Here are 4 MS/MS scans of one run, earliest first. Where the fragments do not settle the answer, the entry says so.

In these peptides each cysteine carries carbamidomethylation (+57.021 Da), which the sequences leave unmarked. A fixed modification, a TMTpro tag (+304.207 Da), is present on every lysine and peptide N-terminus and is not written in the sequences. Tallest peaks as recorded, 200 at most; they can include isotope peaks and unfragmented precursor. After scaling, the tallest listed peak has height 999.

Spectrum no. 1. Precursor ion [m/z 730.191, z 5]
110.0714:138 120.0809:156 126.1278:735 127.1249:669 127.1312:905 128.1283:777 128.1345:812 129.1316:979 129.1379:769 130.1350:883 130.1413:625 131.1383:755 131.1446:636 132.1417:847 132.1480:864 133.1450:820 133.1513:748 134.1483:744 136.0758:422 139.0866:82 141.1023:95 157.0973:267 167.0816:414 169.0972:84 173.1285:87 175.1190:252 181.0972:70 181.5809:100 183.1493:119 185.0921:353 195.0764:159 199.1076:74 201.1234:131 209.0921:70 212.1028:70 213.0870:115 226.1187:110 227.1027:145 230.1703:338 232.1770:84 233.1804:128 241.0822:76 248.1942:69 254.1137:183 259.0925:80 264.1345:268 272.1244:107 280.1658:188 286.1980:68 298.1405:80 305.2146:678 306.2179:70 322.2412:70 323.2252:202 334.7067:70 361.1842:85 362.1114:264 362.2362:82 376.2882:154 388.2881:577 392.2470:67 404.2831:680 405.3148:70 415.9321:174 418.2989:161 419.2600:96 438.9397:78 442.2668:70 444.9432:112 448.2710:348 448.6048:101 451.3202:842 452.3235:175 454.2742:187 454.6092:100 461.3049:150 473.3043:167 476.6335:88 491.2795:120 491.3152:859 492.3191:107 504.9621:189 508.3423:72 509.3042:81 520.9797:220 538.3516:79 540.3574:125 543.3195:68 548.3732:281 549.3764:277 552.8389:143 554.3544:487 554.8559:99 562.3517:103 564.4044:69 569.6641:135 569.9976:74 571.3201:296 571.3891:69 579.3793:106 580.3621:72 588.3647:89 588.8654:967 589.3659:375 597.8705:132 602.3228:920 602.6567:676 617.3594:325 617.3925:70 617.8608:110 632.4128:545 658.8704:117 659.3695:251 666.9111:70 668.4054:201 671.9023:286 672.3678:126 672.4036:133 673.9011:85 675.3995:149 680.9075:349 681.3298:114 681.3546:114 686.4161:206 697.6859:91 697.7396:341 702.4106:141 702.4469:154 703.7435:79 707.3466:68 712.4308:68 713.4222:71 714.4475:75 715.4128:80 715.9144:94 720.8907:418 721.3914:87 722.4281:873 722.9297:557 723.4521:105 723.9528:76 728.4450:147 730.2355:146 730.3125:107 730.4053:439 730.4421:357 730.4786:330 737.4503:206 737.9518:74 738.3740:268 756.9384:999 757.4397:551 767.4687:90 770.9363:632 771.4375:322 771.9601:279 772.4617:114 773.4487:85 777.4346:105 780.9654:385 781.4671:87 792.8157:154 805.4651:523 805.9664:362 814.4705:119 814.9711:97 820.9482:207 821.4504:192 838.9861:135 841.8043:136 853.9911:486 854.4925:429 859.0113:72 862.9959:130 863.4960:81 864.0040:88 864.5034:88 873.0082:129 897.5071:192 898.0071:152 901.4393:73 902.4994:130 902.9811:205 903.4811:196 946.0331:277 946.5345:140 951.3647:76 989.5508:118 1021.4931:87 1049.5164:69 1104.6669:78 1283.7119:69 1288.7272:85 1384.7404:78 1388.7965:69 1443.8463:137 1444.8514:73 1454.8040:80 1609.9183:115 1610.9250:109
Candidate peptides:
  VSPSKS[Phospho]PSLSPSPPS[Phospho]PLEKTPLGER (0.80)
  VSPSKSPS[Phospho]LSPSPPS[Phospho]PLEKTPLGER (0.15)
Fragment matches under the best match:
126.1278 tag reporter
127.1249 tag reporter
127.1312 tag reporter
128.1283 tag reporter
128.1345 tag reporter
129.1316 tag reporter
129.1379 tag reporter
130.1350 tag reporter
130.1413 tag reporter
131.1383 tag reporter
131.1446 tag reporter
132.1417 tag reporter
132.1480 tag reporter
133.1450 tag reporter
133.1513 tag reporter
134.1483 tag reporter
157.0973 int(SP-CO)
167.0816 int(SP-H2O)
173.1285 int(SL-CO)
175.1190 y1+
181.0972 y3++
185.0921 int(SP)
199.1076 int(TP)
201.1234 int(SL)
254.1137 int(SPS-H2O)
272.1244 int(SPS)
305.2146 cleaved tag
306.2179 cleaved tag iso1
361.1842 y3+
362.1114 int(PPS[Phospho])
376.2882 a1+
404.2831 b1+
473.3043 b2-H2O+
491.3152 b2+
492.3191 b2+ iso1
552.8389 y7++
554.3544 b5++
554.8559 b5++ iso1
562.3517 int(EK)
571.3201 y5+
588.3647 b3+
588.8654 b6-H3PO4++
589.3659 b6-H3PO4++ iso1
602.3228 y13+++
602.6567 y13+++ iso1
617.3594 y8++
617.3925 int(PSK)
617.8608 y8++ iso1
672.3678 y6+
673.9011 y9++
675.3995 b4+
680.9075 b8-H3PO4++
713.4222 y10-H2O++
720.8907 b8-H2O++
721.3914 b8-H2O++ iso1
722.4281 y10++
722.9297 y10++ iso1
737.4503 b9-H3PO4++
737.9518 b9-H3PO4++ iso1
756.9384 y11-H3PO4++
757.4397 y11-H3PO4++ iso1
777.4346 b9-H2O++
780.9654 b10-H3PO4++
781.4671 b10-H3PO4++ iso1
805.4651 y12-H3PO4++
805.9664 y12-H3PO4++ iso1
820.9482 b10-H2O++
821.4504 b10-H2O++ iso1
853.9911 y13-H3PO4++
854.4925 y13-H3PO4++ iso1
873.0082 b12-H3PO4++
897.5071 y14-H3PO4++
898.0071 y14-H3PO4++ iso1
902.9811 y13++
903.4811 y13++ iso1
946.0331 y15-H3PO4++
946.5345 y15-H3PO4++ iso1
989.5508 y16-H3PO4++
1104.6669 y7+
1443.8463 y10+
1444.8514 y10+ iso1
1609.9183 y12-H3PO4+
1610.9250 y12-H3PO4+ iso1

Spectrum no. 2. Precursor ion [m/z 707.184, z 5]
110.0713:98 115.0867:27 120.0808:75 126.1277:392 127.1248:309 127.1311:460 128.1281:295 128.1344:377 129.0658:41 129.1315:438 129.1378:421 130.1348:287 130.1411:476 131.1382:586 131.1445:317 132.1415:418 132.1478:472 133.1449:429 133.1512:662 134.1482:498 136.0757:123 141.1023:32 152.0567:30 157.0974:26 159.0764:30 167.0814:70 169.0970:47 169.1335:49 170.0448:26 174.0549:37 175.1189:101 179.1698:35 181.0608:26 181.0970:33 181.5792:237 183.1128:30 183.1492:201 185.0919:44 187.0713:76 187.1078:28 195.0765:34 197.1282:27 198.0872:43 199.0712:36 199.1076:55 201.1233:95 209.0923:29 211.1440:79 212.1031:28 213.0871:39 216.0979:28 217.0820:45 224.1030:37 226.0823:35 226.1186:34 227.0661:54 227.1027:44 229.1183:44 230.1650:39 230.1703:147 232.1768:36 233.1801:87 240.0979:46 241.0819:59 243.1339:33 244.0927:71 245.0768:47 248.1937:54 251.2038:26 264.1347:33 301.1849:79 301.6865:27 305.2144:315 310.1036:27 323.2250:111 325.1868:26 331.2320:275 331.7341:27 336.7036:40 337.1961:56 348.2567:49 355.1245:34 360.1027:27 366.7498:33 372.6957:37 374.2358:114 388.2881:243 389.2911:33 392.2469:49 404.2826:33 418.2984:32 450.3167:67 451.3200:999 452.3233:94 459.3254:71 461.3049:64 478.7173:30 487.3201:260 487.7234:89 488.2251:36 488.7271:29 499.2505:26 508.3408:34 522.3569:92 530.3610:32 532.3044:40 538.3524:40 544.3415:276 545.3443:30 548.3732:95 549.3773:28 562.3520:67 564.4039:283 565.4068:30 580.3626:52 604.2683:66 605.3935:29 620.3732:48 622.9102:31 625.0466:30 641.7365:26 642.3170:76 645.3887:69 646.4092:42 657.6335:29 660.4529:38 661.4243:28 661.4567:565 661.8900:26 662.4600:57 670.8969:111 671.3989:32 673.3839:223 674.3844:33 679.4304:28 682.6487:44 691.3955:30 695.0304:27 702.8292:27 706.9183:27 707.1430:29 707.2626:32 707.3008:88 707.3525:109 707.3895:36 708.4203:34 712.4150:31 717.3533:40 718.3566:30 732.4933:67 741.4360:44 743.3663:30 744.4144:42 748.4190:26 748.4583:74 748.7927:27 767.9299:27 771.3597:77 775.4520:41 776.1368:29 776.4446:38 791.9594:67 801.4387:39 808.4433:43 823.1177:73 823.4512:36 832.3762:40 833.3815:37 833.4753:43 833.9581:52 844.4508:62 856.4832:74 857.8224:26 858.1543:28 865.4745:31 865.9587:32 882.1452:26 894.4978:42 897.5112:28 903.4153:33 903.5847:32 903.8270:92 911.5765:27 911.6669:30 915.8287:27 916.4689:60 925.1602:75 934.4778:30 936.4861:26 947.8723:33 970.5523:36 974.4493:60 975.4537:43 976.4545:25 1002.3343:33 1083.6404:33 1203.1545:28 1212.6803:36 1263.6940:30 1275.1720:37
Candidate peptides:
  S[Phospho]LGEQDQM[Oxidation]TLRPPEKVDLEPLK (0.90)
Fragment matches:
126.1277 tag reporter
127.1248 tag reporter
127.1311 tag reporter
128.1281 tag reporter
128.1344 tag reporter
129.1315 tag reporter
129.1378 tag reporter
130.1348 tag reporter
130.1411 tag reporter
131.1382 tag reporter
131.1445 tag reporter
132.1415 tag reporter
132.1478 tag reporter
133.1449 tag reporter
133.1512 tag reporter
134.1482 tag reporter
305.2144 cleaved tag
331.2320 y3++
331.7341 y3++ iso1
451.3200 y1+
452.3233 y1+ iso1
487.3201 b2-H3PO4+
544.3415 b3-H3PO4+
545.3443 b3-H3PO4+ iso1
564.4039 y2+
565.4068 y2+ iso1
625.0466 y11+++
642.3170 b3+
661.4243 int(EKV)
661.4567 y3+
662.4600 y3+ iso1
673.3839 b4-H3PO4+
674.3844 b4-H3PO4+ iso1
743.3663 a4+
748.4583 y14+++
748.7927 y14+++ iso1
771.3597 b4+
776.4446 int(EKVD)
801.4387 b5-H3PO4+
903.5847 y5+
916.4689 b6-H3PO4+
970.5523 int(PPEKVD)

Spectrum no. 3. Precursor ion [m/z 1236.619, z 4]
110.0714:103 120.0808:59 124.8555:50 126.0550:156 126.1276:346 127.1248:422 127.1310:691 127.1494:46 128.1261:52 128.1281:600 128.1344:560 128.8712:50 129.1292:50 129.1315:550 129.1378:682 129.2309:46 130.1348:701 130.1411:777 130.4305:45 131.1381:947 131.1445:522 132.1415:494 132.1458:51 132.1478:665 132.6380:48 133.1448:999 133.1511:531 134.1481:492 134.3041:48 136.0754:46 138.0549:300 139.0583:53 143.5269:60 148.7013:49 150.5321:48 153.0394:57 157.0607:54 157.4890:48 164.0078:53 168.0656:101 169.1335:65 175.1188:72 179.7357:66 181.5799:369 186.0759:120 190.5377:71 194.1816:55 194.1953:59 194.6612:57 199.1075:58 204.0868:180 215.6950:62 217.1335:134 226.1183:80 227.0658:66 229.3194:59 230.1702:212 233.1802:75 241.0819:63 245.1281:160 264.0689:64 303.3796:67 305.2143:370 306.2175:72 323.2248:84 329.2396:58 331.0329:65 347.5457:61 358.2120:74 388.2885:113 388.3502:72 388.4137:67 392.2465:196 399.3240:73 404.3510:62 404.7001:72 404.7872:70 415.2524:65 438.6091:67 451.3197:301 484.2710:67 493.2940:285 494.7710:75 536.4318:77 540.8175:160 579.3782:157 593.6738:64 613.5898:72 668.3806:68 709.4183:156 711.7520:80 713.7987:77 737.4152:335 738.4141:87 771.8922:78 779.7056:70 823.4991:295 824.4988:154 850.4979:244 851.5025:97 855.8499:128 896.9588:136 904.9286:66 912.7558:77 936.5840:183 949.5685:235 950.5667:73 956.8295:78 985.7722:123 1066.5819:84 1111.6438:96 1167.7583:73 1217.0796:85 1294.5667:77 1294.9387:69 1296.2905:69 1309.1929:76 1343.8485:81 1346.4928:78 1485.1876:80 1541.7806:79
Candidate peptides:
  STPFIVPSS[Phospho]PTEQEGRQDKPM[Oxidation]DTSVLSEEGGEPFQK (0.55)
  STPFIVPS[Phospho]SPTEQEGRQDKPM[Oxidation]DTSVLSEEGGEPFQK (0.10)
  STPFIVPSSPTEQEGRQDKPM[Oxidation]DTSVLS[Phospho]EEGGEPFQK (0.10)
  STPFIVPSSPTEQEGRQDKPM[Oxidation]DTS[Phospho]VLSEEGGEPFQK (0.05)
Fragment matches under the best match:
120.0808 Imm-F
126.1276 tag reporter
127.1248 tag reporter
127.1310 tag reporter
128.1261 tag reporter
128.1281 tag reporter
128.1344 tag reporter
129.1292 tag reporter
129.1315 tag reporter
129.1378 tag reporter
130.1348 tag reporter
130.1411 tag reporter
131.1381 tag reporter
131.1445 tag reporter
132.1415 tag reporter
132.1458 tag reporter
132.1478 tag reporter
133.1448 tag reporter
133.1511 tag reporter
134.1481 tag reporter
305.2143 cleaved tag
306.2175 cleaved tag iso1
358.2120 int(PFI)
392.2465 b1+
451.3197 y1+
493.2940 b2+
579.3782 y2+
709.4183 y3-NH3+
737.4152 b4+
738.4141 b4+ iso1
823.4991 y4+
824.4988 y4+ iso1
850.4979 b5+
851.5025 b5+ iso1
949.5685 b6+
950.5667 b6+ iso1
1066.5819 y7+

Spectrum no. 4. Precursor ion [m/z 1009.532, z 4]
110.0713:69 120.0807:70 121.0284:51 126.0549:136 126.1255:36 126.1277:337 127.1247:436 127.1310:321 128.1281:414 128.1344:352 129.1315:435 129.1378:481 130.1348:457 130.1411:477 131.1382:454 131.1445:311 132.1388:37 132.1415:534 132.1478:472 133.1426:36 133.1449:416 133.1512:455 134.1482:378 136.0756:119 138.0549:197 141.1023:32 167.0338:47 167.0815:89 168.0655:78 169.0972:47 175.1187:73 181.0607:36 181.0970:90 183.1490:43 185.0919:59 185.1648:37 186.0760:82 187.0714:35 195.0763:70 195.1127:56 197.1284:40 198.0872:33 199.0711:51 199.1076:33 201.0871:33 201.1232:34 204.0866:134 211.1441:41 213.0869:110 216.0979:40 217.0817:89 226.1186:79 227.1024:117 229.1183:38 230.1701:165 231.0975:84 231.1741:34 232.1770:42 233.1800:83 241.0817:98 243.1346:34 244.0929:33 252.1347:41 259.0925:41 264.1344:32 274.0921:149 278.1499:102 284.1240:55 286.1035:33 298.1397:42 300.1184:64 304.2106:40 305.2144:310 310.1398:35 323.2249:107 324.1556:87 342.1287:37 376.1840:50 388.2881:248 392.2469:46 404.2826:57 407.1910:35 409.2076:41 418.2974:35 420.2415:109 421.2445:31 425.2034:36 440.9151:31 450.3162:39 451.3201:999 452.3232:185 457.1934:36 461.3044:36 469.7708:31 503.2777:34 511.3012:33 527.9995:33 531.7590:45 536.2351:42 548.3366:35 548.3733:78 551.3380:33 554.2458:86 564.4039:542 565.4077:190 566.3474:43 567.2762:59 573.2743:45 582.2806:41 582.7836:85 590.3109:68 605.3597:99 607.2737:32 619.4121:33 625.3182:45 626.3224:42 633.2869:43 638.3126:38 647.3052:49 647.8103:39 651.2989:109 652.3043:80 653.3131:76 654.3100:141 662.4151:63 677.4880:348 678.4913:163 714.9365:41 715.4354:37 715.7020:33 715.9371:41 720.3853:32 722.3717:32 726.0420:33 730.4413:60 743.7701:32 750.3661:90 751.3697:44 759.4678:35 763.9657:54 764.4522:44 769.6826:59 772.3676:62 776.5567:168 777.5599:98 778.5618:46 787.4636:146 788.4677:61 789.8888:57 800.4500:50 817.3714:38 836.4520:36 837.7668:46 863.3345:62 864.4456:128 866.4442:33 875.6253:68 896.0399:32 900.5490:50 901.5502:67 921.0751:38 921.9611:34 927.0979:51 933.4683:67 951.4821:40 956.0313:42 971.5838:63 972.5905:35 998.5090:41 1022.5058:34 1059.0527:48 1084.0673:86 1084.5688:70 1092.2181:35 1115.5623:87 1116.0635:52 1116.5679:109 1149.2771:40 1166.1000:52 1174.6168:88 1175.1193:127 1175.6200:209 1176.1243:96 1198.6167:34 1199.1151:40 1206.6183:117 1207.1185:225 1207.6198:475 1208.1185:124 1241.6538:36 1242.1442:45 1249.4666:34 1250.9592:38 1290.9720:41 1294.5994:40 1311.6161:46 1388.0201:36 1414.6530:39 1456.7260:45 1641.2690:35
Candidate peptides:
  DM[Oxidation]SPLS[Phospho]ETEMALGKDVTPPPETEVVLIK (0.75)
  DM[Oxidation]SPLSETEMALGKDVT[Phospho]PPPETEVVLIK (0.10)
Fragment matches under the best match:
126.1255 tag reporter
126.1277 tag reporter
127.1247 tag reporter
127.1310 tag reporter
128.1281 tag reporter
128.1344 tag reporter
129.1315 tag reporter
129.1378 tag reporter
130.1348 tag reporter
130.1411 tag reporter
131.1382 tag reporter
131.1445 tag reporter
132.1388 tag reporter
132.1415 tag reporter
132.1478 tag reporter
133.1426 tag reporter
133.1449 tag reporter
133.1512 tag reporter
134.1482 tag reporter
305.2144 cleaved tag
324.1556 int(PPE)
392.2469 a1+
420.2415 b1+
421.2445 b1+ iso1
425.2034 int(PPET)
451.3201 y1+
452.3232 y1+ iso1
457.1934 int(PETE)
503.2777 b2-CH4SO+
554.2458 int(PPETE)
564.4039 y2+
565.4077 y2+ iso1
567.2762 b2+
590.3109 b3-CH4SO+
605.3597 int(GKD)
651.2989 int(PPPETE)
652.3043 int(PPPETE) iso1
653.3131 int(PPETEV)
654.3100 b3+
677.4880 y3+
678.4913 y3+ iso1
714.9365 y10++
715.4354 y10++ iso1
715.9371 y10++ iso2
776.5567 y4+
777.5599 y4+ iso1
778.5618 y4+ iso2
800.4500 b5-CH4SO+
836.4520 a5+
864.4456 b5+
875.6253 y5+
933.4683 b6-H3PO4+
1206.6183 b17-H3PO4++
1207.1185 b17-H3PO4++ iso1
1207.6198 b17-H3PO4++ iso2
1208.1185 b17-H3PO4++ iso3

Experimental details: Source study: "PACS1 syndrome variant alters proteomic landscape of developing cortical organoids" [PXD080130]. The analysed material came from Homo sapiens. Organoids were sonicated and digested with trypsin on S-Traps, then labelled in five TMTpro 16-plexes with a pooled reference channel. Peptides were split for high-pH reverse-phase fractionation (8 fractions) and Fe-NTA phosphopeptide enrichment (5 fractions), then analysed on an Orbitrap Fusion Lumos. Conditions of this sample: material: cortical organoids. The proteins underwent trypsin digestion. Data were collected with HCD fragmentation on Orbitrap Fusion Lumos.